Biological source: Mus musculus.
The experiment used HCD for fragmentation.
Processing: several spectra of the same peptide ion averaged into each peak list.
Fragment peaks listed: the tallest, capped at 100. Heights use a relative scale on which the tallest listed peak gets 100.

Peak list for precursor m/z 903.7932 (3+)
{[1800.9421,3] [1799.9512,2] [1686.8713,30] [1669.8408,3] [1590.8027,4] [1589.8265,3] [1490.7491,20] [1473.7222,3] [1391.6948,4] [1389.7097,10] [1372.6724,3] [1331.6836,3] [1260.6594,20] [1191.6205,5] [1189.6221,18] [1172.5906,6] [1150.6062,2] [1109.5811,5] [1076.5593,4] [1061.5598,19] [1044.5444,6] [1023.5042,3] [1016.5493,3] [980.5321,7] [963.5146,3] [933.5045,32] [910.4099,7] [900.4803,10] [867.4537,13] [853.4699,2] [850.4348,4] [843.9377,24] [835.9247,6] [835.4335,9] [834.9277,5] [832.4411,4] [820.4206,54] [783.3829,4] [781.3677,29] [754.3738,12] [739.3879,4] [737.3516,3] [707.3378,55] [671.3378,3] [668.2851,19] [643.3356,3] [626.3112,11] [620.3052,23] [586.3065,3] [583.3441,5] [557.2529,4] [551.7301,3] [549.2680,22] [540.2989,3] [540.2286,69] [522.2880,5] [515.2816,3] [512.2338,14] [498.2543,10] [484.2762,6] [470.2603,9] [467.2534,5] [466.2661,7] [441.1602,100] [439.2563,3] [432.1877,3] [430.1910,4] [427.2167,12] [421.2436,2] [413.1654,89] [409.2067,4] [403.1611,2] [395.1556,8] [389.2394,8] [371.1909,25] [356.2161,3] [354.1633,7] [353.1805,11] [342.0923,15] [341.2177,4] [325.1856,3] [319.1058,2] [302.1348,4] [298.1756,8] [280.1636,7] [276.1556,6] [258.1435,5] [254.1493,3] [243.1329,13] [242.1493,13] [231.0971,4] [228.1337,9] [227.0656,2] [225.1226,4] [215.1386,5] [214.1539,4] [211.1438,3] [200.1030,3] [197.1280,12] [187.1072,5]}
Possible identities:
1. Q(pyro)DDVVQLELPVTEAQQLLSAC(cam)IEK: firm
Mods: cyclisation to pyroglutamate on Q1 and carbamidomethylation on C21
Formula: C117H193N29O42S
Calculated mass: 2708.3579 Da
Backbone bonds with an ion: 21 of 23
Protein match: Dual E2 ubiquitin-conjugating enzyme/E3 ubiquitin-protein ligase BIRC6 (Birc6, O88738)
Taxon: Mus musculus
Peak assignments:
276.1556	y2
389.2394	y3
549.2680	y4
620.3052	y5
707.3378	y6
820.4206	y7
933.5045	y8
467.2534	y8²⁺
1061.5598	y9
1189.6221	y10
1260.6594	y11
1389.7097	y12
1490.7491	y13
1589.8265	y14
1686.8713	y15
843.9377	y15²⁺
1799.9512	y16
900.4803	y16²⁺
227.0656	b2
342.0923	b3
441.1602	b4
540.2286	b5
668.2851	b6
781.3677	b7
910.4099	b8
1023.5042	b9
258.1435	y2-H2O
1044.5444	y9-NH3
1172.5906	y10-NH3
586.3065	y10-H2O²⁺
1372.6724	y12-NH3
1473.7222	y13-NH3
1669.8408	y15-NH3
834.9277	y15-H2O²⁺
1076.5593	y19-H2O²⁺
413.1654	a4
512.2338	a5
197.1280	int. PV
200.1030	int. AQ
211.1438	int. LP
214.1539	int. QL-CO
215.1386	int. LE-CO
225.1226	int. LE-H2O
228.1337	int. VQ
231.0971	int. TE
242.1493	int. QL
243.1329	int. LE
280.1636	int. PVT-H2O
298.1756	int. PVT
302.1348	int. TEA
319.1058	int. SAC(cam)
341.2177	int. VQL
353.1805	int. QLE-H2O
356.2161	int. LEL
371.1909	int. QLE
403.1611	int. C(cam)IE
427.2167	int. PVTE
430.1910	int. TEAQ
432.1877	int. LSAC(cam)
439.2563	int. ELPV
470.2603	int. VQLE
484.2762	int. QLEL
498.2543	int. PVTEA
626.3112	int. PVTEAQ
835.4335	y15-H2O²⁺ isotope
835.9247	y15-H2O²⁺ 2nd isotope
1800.9421	y16 isotope